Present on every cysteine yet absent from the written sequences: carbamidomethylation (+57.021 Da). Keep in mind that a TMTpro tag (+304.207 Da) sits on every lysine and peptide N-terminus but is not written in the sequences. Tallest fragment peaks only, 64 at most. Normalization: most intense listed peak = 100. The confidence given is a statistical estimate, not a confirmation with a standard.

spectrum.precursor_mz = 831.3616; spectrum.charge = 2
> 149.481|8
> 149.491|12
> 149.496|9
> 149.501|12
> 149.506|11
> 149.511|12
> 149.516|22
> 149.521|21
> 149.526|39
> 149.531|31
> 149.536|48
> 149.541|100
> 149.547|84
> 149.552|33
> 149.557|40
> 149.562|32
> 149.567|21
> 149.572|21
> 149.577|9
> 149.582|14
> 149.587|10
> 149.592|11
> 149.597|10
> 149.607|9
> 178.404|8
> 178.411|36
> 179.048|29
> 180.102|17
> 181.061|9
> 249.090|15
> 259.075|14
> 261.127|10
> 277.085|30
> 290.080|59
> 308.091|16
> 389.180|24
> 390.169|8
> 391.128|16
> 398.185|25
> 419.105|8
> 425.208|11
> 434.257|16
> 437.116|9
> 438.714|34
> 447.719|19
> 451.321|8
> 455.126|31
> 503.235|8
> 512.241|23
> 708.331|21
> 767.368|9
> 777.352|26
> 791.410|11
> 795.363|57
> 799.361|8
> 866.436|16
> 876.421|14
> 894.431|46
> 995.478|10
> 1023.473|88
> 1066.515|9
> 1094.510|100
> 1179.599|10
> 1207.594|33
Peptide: ECNSVEALM[Oxidation]EC - secure
Modified residues: oxidation on M9 | Molecular formula: C59[13C]7H109N15[15N]2O26S3 | Calculated monoisotopic mass: 1660.7067 Da | Precursor mass error: +1.1 ppm | Intensity explained: 40% | Source protein: Cullin-5 (CUL5, Q93034) | Taxon: Homo sapiens | Neutral mass: 1660.709 Da | Cleavage: one end was not made by the enzyme
Marked peaks:
179.05,y1
308.09,y2
455.13,y3
434.26,b1
708.33,b3
795.36,b4
894.43,b5
1023.47,b6
1094.51,b7
1207.59,b8
290.08,y2-H2O
391.13,y3-CH4SO
437.12,y3-H2O
777.35,b4-H2O
876.42,b5-H2O
767.37,a4
866.44,a5
995.48,a6
1066.52,a7
1179.60,a8
799.36,precursor-CH4SO++
390.17,internal LM[Oxidation]E

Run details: The sample was prepared from Homo sapiens. Digested with trypsin. Spectra were acquired by HCD fragmentation; the instrument was Orbitrap Fusion Lumos.